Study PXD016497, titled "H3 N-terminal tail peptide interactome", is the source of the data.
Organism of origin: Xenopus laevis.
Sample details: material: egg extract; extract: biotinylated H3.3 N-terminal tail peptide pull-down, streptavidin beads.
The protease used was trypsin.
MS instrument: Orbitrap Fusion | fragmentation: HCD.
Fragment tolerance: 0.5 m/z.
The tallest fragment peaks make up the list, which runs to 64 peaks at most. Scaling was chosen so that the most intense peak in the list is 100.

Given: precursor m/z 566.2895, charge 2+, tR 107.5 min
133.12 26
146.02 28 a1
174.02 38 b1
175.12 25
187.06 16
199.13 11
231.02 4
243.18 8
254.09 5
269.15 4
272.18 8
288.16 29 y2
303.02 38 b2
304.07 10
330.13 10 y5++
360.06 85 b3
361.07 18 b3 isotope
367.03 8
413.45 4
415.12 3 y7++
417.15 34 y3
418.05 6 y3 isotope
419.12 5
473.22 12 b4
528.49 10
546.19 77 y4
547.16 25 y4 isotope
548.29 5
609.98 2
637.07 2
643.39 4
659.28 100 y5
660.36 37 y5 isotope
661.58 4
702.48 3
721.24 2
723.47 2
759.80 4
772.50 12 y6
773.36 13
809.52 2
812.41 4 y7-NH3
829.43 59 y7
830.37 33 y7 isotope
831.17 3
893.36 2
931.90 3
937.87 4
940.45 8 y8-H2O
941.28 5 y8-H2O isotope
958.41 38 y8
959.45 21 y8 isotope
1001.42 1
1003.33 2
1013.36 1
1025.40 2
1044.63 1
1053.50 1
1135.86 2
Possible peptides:
* [Acetyl]-MEGLIEELR (0.99)
Modified residues: acetylation on the N-terminus
Precursor mass error: +0.3 ppm
Intensity explained: 77%
Bonds covered: 7 of 8
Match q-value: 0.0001
Source protein: Ubiquitin-like modifier-activating enzyme 5 (uba5, Q3KQ23)
Location: 1-9
Neutral mass: 1130.564 Da
Order not shown by the fragments: L8-R9